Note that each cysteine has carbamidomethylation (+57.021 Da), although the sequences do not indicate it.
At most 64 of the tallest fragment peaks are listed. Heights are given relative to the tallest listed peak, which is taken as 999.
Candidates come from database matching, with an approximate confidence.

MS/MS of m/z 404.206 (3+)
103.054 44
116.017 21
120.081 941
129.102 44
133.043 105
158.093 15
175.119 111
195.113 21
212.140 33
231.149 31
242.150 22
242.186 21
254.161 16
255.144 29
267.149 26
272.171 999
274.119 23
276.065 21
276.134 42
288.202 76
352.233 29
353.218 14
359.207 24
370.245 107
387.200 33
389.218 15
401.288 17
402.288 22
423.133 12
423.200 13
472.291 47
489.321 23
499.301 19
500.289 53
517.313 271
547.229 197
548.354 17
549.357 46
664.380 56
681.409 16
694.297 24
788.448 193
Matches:
* KLQFFCDPR (very strong)
Modified residues: only the fixed ones
Chemical formula: C55H83N15O14S
Calculated mass: 1209.5965 Da
Explained intensity: 83%
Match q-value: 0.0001
Protein: Acylglycerol kinase, mitochondrial (AGK, Q53H12)
Measured neutral mass: 1209.596 Da
Stretches of unproven order: K1-L2
What each peak is:
103.054 44 n/a
116.017 21 n/a
120.081 941 F immonium
129.102 44 n/a
133.043 105 C(cam) immonium
158.093 15 y1-NH3
175.119 111 y1
195.113 21 n/a
212.140 33 n/a
231.149 31 n/a
242.150 22 internal LQ
242.186 21 b2
254.161 16 y2-H2O
255.144 29 y2-NH3
267.149 26 n/a
272.171 999 y2
274.119 23 y4 2+
276.065 21 internal CD
276.134 42 internal QF
288.202 76 n/a
352.233 29 b3-H2O
353.218 14 b3-NH3
359.207 24 n/a
370.245 107 b3
387.200 33 y3
389.218 15 internal LQF
401.288 17 n/a
402.288 22 n/a
423.133 12 internal FCD
423.200 13 internal QFF
472.291 47 n/a
489.321 23 a4
499.301 19 b4-H2O
500.289 53 b4-NH3
517.313 271 b4
547.229 197 y4
548.354 17 n/a
549.357 46 n/a
664.380 56 b5
681.409 16 n/a
694.297 24 y5
788.448 193 n/a

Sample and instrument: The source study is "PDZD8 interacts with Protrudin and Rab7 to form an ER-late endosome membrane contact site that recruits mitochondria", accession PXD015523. Species sampled: Homo sapiens. Sample details: strain: HCT116; material: cells; treatment: DSP crosslinking; extract: immunoprecipitation, on-bead tryptic digest. Cleavage enzyme: trypsin. Mass spectrometer: Q Exactive Plus. Note that fragments of known charge are reported as if singly charged.